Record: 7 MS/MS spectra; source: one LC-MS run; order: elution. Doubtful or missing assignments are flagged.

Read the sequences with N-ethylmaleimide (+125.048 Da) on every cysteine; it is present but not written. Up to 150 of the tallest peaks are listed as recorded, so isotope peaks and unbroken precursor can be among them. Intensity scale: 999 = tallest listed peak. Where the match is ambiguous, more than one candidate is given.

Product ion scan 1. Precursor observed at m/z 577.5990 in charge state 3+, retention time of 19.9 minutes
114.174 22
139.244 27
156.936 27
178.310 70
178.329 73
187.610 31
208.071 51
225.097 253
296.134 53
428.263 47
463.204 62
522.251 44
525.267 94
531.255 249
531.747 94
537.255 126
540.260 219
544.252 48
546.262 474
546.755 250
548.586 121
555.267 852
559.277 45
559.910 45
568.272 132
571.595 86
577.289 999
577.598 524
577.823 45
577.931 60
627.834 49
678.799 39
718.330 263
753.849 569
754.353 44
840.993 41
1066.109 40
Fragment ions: b(2) (225.097), b(3) (296.134), y(15)^3 (548.586), y(9)^2 (559.277), prec-H2O^3 (571.595), prec^3 (577.598), prec^3+i (577.931), y(13)^2 (718.330), y(14)^2 (753.849), y(14)^2+i (754.353)
Matches:
1. SHASSSGASTPDEWRR (weak, 60%)

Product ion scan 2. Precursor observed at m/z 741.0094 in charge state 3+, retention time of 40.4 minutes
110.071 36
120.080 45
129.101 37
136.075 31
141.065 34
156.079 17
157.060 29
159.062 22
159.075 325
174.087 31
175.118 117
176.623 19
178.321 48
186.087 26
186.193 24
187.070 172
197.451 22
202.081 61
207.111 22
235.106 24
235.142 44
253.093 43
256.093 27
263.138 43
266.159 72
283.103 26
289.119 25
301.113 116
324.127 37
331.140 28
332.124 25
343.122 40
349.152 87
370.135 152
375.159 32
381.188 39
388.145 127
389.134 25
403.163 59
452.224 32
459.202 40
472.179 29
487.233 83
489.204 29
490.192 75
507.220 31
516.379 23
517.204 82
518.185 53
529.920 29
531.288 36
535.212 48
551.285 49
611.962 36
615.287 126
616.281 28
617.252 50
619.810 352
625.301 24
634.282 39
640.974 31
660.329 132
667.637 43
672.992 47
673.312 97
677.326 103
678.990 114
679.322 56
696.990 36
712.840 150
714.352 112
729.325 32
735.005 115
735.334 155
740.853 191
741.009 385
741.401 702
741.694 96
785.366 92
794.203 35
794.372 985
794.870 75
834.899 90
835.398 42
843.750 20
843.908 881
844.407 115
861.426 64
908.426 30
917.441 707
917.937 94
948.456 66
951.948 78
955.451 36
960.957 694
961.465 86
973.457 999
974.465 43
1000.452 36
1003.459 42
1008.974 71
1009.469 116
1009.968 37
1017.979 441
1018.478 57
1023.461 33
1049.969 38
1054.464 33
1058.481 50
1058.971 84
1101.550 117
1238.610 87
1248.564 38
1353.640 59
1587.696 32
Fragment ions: imm. H (110.071), imm. F (120.080), imm. Y (136.075), a(2) (159.075), int(NS-CO) (174.087), y(1) (175.118), int(AN) (186.087), b(2) (187.070), int(NS) (202.081), int(SF-CO) (207.111), int(SF) (235.106), int(VY-CO) (235.142), int(DH) (253.093), int(VY) (263.138), int(HK) (266.159), b(3)-H2O (283.103), b(3) (301.113), int(NSF-H2O) (331.140), int(NSF) (349.152), b(4)-H2O (370.135), int(DHK) (381.188), b(4) (388.145), int(ADHK) (452.224), y(8)^2 (487.233), a(5) (507.220), b(5)-H2O (517.204), b(5)-NH3 (518.185), y(4) (531.288), b(5) (535.212), y(9)^2 (551.285), b(6)-NH3 (617.252), y(10)^2 (619.810), b(6) (634.282), y(16)^3 (640.974), y(5) (660.329), b(12)^2 (673.312), y(11)^2 (677.326), y(17)^3 (678.990), y(17)^3+i (679.322), y(12)^2 (712.840), prec-H2O^3 (735.005), prec-H2O^3+i (735.334), prec^3 (741.009), y(13)-H2O^2 (785.366), y(13)^2 (794.372), y(13)^2+i (794.870), y(14)-H2O^2 (834.899), y(14)-H2O^2+i (835.398), y(14)^2 (843.908), y(14)^2+i (844.407), y(15)^2 (917.441), y(15)^2+i (917.937), y(16)-H2O^2 (951.948), y(8)-H2O (955.451), y(16)^2 (960.957), y(16)^2+i (961.465), y(8) (973.457), y(8)+i (974.465), y(17)-H2O^2 (1008.974), y(17)-NH3^2 (1009.469), y(17)-NH3^2+i (1009.968), y(17)^2 (1017.979), y(17)^2+i (1018.478), y(9) (1101.550), y(10) (1238.610), b(11) (1248.564), y(11) (1353.640)
Matches:
1. DANSFVYADHKPTDEQIDR (very strong, 99%)

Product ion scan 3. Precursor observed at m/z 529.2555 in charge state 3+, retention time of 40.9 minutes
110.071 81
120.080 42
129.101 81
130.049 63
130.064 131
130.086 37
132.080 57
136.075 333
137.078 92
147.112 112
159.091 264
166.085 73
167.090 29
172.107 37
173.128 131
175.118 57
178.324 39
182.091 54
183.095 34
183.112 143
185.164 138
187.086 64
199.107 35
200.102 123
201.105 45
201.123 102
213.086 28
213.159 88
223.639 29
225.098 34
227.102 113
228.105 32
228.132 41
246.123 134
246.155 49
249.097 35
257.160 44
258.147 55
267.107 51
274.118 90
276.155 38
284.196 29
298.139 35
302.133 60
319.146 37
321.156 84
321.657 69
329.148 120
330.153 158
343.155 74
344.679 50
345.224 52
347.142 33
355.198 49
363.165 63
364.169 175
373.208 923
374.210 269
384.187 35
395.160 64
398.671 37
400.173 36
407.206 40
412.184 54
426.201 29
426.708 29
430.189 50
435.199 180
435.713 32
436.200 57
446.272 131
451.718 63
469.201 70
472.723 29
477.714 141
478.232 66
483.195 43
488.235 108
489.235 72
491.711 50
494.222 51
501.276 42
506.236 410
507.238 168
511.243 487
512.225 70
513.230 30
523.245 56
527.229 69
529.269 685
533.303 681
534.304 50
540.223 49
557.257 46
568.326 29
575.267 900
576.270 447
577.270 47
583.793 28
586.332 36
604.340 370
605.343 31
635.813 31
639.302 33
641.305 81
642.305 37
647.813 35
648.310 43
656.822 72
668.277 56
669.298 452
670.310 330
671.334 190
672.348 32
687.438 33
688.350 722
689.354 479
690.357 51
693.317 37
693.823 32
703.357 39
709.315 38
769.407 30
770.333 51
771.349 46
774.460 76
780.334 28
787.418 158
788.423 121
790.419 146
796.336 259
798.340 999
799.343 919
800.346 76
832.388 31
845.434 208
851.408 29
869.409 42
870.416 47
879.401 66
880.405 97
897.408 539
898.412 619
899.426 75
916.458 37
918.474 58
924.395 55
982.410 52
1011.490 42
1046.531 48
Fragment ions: imm. H (110.071), imm. W (159.091), y(1) (175.118), y(4)^2 (223.639), a(2) (246.123), y(2) (246.155), y(5)-H2O^2 (258.147), b(2) (274.118), y(3) (345.224), b(6)^2 (398.671), y(4) (446.272), b(7)-NH3^2 (483.195), b(7)^2 (491.711), a(4) (512.225), a(4)+i (513.230), prec-H2O^3 (523.245), b(8)^2 (527.229), y(5) (533.303), y(5)+i (534.304), b(4) (540.223), y(10)-NH3^2 (583.793), y(6)-H2O (586.332), y(6) (604.340), y(6)+i (605.343), y(11)-H2O^2 (647.813), y(11)-NH3^2 (648.310), y(11)^2 (656.822), b(5) (668.277), y(7) (790.419), b(6) (796.336), y(8) (918.474), b(7) (982.410), y(9) (1046.531)
Matches:
1. SWEHQQWASTVAR (very strong, 99%)

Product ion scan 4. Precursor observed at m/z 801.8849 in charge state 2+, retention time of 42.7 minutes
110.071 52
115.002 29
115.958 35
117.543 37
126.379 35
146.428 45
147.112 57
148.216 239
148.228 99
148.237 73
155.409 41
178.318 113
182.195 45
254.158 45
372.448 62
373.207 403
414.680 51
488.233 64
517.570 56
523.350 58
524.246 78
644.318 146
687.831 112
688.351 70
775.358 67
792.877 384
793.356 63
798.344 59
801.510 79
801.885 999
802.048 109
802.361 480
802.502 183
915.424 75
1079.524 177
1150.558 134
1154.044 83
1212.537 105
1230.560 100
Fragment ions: imm. H (110.071), y(1) (147.112), y(3) (373.207), y(4) (488.233), b(5) (524.246), y(11)^2 (644.318), y(12)^2 (687.831), y(6) (688.351), prec-H2O^2 (792.877), b(7)-H2O (798.344), prec^2 (801.885), b(8) (915.424), y(9) (1079.524), y(10) (1150.558), b(11)-H2O (1212.537), b(11) (1230.560)
Matches:
1. EVSHAYEVLSDPEK (very strong, 99%)

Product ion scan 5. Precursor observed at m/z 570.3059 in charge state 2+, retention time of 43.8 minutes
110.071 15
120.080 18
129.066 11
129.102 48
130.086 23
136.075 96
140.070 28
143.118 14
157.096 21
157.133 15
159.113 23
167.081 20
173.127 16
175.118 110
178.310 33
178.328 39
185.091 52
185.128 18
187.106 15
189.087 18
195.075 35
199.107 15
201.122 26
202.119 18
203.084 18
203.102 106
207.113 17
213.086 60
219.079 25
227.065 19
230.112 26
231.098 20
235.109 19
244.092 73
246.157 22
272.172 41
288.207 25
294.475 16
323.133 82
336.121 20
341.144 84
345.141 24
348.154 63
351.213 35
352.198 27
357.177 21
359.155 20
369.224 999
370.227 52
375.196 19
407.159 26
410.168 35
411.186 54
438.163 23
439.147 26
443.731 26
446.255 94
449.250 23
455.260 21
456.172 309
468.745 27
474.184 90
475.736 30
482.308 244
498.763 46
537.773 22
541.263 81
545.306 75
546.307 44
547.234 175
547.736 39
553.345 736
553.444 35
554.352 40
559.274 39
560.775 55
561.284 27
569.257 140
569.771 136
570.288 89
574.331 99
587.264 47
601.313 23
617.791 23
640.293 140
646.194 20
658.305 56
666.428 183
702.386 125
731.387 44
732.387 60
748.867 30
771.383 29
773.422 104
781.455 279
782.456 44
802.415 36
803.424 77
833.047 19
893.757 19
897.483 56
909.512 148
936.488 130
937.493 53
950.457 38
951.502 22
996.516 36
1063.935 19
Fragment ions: int(IA-CO) (157.133), y(1) (175.118), int(IA) (185.128), int(TQ-CO) (202.119), a(2) (203.102), b(2)-H2O (213.086), int(TQ) (230.112), b(2) (231.098), int(QD) (244.092), y(2) (272.172), b(3)-H2O (341.144), int(TQD) (345.141), y(3)-H2O (351.213), y(3)-NH3 (352.198), int(QDI) (357.177), b(3) (359.155), y(3) (369.224), y(3)+i (370.227), y(8)-H2O^2 (446.255), y(8)^2 (455.260), b(4)-H2O (456.172), b(4) (474.184), y(4) (482.308), y(5) (553.345), y(5)+i (554.352), a(5) (559.274), b(5) (587.264), b(6)-H2O (640.293), b(6) (658.305), y(6) (666.428), b(7) (771.383), y(7) (781.455), y(7)+i (782.456), y(8) (909.512)
Matches:
1. ETQDIALPPR (very strong, 99%)

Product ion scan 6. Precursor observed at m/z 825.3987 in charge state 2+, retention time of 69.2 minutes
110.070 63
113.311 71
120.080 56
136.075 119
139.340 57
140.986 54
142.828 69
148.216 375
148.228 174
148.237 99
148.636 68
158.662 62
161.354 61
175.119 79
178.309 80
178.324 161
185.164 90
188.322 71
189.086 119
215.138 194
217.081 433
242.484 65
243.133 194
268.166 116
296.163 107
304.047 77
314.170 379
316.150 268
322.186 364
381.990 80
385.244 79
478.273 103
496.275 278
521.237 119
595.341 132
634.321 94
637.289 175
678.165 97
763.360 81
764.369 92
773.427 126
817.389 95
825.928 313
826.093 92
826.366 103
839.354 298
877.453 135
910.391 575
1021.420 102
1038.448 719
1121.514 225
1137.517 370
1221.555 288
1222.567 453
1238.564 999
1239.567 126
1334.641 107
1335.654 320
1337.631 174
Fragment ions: a(2) (189.086), b(2) (217.081), b(3) (316.150), y(4) (521.237), y(5) (634.321), y(6) (763.360), y(10) (1221.555), y(11) (1334.641)
Matches:
1. SEVLTDELELDQMK (strong, 90%)

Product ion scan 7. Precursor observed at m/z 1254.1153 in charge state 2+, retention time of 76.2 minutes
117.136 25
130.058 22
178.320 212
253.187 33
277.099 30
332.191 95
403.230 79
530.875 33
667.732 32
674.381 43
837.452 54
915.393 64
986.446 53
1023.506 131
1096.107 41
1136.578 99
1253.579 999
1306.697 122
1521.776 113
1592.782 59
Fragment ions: y(3) (332.191), y(4) (403.230), y(7) (674.381), y(8) (837.452), b(9) (915.393), b(10) (986.446), y(10) (1023.506), y(11) (1136.578), y(13) (1306.697), y(15) (1521.776)
Matches:
1. AIVDESGNEASQGLLGEYSALANAK (strong, 90%)

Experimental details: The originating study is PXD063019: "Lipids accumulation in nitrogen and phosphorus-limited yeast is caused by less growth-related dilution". The study's record names Yarrowia lipolytica and Rhodotorula toruloides. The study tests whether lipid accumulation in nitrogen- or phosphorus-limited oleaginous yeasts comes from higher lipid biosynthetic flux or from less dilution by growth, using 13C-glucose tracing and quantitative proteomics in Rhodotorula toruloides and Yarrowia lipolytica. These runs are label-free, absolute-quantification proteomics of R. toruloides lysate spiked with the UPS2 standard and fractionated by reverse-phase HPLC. Sample conditions: strain: IFO0880; material: cells; method: label-free data-dependent acquisition, Orbitrap Fusion Lumos. Proteins were subjected to digestion with trypsin. The method of fragmentation was HCD.